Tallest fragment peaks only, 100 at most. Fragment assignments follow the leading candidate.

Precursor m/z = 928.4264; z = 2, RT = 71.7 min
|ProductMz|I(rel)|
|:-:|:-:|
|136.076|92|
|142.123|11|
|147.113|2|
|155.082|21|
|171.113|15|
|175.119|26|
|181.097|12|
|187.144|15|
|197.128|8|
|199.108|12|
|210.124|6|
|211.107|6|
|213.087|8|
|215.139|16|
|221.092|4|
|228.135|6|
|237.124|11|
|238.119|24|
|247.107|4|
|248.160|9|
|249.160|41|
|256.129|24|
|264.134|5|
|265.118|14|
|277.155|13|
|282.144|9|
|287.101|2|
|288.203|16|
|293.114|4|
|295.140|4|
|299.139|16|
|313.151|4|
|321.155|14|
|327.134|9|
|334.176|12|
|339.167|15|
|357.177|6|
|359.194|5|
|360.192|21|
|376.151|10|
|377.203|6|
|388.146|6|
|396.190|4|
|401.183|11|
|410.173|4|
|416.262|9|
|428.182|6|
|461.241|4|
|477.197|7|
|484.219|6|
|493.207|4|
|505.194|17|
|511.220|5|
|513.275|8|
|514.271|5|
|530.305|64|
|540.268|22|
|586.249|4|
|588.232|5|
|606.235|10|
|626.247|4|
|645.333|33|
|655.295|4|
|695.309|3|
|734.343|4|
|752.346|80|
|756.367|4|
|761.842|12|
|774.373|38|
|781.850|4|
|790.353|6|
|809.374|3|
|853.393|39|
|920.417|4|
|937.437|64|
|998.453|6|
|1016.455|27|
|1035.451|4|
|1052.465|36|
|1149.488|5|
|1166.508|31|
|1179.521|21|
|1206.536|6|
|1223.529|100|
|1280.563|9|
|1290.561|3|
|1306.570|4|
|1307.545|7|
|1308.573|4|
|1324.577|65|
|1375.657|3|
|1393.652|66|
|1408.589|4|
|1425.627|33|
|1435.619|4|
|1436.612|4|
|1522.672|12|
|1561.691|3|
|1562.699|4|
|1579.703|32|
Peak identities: 175.119: y1; 288.203: y2; 416.262: y3; 530.305: y4; 645.333: y5; 774.373: y6; 937.437: y7; 1052.465: y8; 1166.508: y9; 1223.529: y10; 1324.577: y11; 1425.627: y12; 1522.672: y13; 761.842: y13 2+; 1579.703: y14; 790.353: y14 2+; 277.155: b2; 334.176: b3; 513.275: y4-NH3; 756.367: y6-H2O; 920.417: y7-NH3; 1149.488: y9-NH3; 1306.570: y11-H2O; 1307.545: y11-NH3; 1408.589: y12-NH3; 1561.691: y14-H2O; 514.271: b5-H2O; 249.160: a2; 155.082: GP internal; 171.113: PT-CO internal; 181.097: PT-H2O internal; 199.108: PT internal; 221.092: YG internal; 238.119: GPT-H2O internal; 256.129: GPT internal; 265.118: YE-CO internal; 287.101: GND internal; 293.114: YE internal; 357.177: GPTT internal; 388.146: TGND internal; 586.249: PTTGND internal; 136.076: imm(Y); 1562.699: y14-H2O isotope
Proposed sequence: LYGPTTGNDYEDNQLR 0.99
Mods: none
Formula: C79H118N22O30
Monoisotopic mass: 1854.8384 Da
Precursor error: -0.1 ppm
From protein: Granule-bound starch synthase 1, chloroplastic/amyloplastic (LOC100037476, A1YZE0)
Protein's organism: Glycine max

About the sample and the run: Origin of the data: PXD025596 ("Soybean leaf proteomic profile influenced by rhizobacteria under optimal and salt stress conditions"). Taxon: Glycine max. Conditions of this sample: material: leaf; setting: growth chamber, vermiculite; time: 28 days after planting. Digestion was done with trypsin. Which instrument? Q Exactive HF.